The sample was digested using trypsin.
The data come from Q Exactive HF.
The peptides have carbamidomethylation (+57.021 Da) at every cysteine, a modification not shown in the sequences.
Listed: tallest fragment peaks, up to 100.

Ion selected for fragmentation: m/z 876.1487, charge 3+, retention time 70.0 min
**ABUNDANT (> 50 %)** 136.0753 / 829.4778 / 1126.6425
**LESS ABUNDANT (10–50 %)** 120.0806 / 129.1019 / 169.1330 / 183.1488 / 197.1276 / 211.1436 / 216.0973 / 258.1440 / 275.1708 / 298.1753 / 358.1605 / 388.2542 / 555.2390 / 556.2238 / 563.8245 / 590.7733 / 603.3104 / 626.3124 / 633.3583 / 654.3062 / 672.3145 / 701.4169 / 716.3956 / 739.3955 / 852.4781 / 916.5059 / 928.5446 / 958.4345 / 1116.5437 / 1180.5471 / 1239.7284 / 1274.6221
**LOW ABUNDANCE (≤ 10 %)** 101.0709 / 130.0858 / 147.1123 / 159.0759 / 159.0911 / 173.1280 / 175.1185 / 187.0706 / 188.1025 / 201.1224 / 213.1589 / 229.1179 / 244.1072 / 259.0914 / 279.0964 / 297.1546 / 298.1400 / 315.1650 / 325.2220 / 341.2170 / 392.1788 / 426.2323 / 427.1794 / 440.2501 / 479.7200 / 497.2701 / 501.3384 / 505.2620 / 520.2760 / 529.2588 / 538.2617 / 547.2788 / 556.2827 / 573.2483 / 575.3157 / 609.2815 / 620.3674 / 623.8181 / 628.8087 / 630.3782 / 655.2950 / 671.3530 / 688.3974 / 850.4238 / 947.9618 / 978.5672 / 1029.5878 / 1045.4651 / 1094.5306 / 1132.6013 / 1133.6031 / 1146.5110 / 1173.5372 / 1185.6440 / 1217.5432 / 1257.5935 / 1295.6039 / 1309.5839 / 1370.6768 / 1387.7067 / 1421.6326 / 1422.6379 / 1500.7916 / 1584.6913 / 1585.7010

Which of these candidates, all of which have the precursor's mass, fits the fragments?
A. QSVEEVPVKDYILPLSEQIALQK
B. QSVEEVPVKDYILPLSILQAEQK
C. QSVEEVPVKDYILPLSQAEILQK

C, which is QSVEEVPVKDYILPLSQAEILQK. Matching b and y ions: 18 for A, 19 for B and 21 for C.

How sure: 99%
Fragment annotation: a1 101.0709; y1-H2O 129.1019; y1-NH3 130.0858; Imm-Y 136.0753; y1 147.1123; int VP-CO 169.1330; int LS-CO 173.1280; int LP-CO 183.1488; a2 188.1025; int VP 197.1276; int LS 201.1224; int LP 211.1436; b2 216.0973; int VE 229.1179; y2-NH3 258.1440; int EE 259.0914; y2 275.1708; int DY 279.0964; b3-H2O 297.1546; b3-NH3 298.1400; int PLS 298.1753; b3 315.1650; int PVK 325.2220; int VEE 358.1605; y3 388.2542; int DYI 392.1788; int PLSQ 426.2323; b4-NH3 427.1794; int PVKD 440.2501; int PLSQA 497.2701; y4 501.3384; int DYIL 505.2620; int KDYI 520.2760; b10-H2O 2+ 547.2788; b5-H2O 555.2390; b5-NH3 556.2238; b10 2+ 556.2827; y10 2+ 563.8245; b5 573.2483; int PVKDY 603.3104; y11 2+ 620.3674; int PLSQAE 626.3124; b11-H2O 2+ 628.8087; y5 630.3782; b6-H2O 654.3062; b6-NH3 655.2950; b6 672.3145; y6 701.4169; int PVKDYI 716.3956; y7 829.4778; b8-H2O 850.4238; y8 916.5059; y9 1029.5878; b10-NH3 1094.5306; y10 1126.6425; y11 1239.7284; b11-NH3 1257.5935; b11 1274.6221; b12-NH3 1370.6768; b12 1387.7067; b13 1500.7916